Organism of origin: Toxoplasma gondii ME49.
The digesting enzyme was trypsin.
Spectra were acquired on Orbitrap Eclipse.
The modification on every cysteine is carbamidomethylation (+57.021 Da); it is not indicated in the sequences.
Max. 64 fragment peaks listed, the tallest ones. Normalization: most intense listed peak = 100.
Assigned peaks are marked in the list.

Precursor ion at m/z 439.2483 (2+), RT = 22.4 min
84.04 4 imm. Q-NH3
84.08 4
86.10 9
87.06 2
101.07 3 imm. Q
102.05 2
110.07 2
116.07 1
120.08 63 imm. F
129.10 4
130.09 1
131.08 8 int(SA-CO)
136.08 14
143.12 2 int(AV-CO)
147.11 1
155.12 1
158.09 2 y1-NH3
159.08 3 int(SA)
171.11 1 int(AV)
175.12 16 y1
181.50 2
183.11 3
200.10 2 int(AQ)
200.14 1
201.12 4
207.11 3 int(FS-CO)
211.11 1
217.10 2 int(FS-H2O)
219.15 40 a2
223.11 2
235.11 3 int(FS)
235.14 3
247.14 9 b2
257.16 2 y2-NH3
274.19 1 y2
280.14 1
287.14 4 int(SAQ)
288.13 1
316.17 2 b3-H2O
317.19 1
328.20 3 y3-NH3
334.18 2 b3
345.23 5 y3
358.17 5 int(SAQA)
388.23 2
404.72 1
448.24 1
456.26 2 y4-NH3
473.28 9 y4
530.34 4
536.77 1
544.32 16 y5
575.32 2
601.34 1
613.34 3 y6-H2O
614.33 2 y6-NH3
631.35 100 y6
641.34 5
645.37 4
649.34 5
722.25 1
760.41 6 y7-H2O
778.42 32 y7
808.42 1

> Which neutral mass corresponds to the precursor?
The m/z less the proton mass (1.00728), all multiplied by 2, is 876.482 Da.

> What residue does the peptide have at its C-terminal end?
Arginine, i.e. R.

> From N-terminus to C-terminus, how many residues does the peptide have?
It contains 8 residues.

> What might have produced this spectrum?
VFSAQAVR 0.99

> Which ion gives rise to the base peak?
m/z: 631.35 | Ion: y6 | Description: the last 6 residues (SAQAVR), charge 1+

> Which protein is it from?
Thrombospondin type 1 domain-containing protein (TGRH88_065850, A0A7J6JXE5), residues 948 to 955.